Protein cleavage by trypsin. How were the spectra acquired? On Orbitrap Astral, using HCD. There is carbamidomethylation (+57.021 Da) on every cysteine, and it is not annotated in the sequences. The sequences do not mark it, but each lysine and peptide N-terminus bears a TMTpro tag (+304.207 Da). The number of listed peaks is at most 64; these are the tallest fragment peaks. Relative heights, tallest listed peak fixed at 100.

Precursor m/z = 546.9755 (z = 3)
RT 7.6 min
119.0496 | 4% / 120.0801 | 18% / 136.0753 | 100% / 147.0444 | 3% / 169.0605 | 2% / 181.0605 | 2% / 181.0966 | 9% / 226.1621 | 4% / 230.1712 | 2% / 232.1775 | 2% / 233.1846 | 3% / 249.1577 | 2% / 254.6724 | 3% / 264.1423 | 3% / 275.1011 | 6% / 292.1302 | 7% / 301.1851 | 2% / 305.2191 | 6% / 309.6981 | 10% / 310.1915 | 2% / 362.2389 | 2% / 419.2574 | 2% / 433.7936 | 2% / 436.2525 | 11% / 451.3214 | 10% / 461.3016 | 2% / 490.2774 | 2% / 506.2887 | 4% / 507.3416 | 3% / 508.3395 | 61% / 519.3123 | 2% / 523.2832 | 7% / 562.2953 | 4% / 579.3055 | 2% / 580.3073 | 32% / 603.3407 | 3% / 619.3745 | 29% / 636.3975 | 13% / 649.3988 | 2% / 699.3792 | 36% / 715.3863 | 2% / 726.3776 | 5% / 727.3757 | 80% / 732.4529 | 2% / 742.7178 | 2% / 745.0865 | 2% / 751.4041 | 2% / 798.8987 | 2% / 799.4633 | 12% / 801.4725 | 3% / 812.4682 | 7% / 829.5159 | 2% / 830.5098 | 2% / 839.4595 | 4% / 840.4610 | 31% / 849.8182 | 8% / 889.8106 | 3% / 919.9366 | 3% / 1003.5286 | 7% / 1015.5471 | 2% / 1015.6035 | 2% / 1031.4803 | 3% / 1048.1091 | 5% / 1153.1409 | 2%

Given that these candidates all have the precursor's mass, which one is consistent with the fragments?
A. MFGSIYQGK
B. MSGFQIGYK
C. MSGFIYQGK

C
The number of matched b and y ions is 10 for A, 6 for B and 12 for C.

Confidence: 0.99
Matched peaks: 451.3214 (y1); 226.1621 (y1++); 508.3395 (y2); 254.6724 (y2++); 636.3975 (y3); 799.4633 (y4); 436.2525 (b1); 523.2832 (b2); 580.3073 (b3); 727.3757 (b4); 840.4610 (b5); 1003.5286 (b6); 619.3745 (y3-NH3); 310.1915 (y3-NH3++); 562.2953 (b3-H2O); 699.3792 (a4); 812.4682 (a5); 292.1302 (internal YQ); 120.0801 (imm F); 136.0753 (imm Y)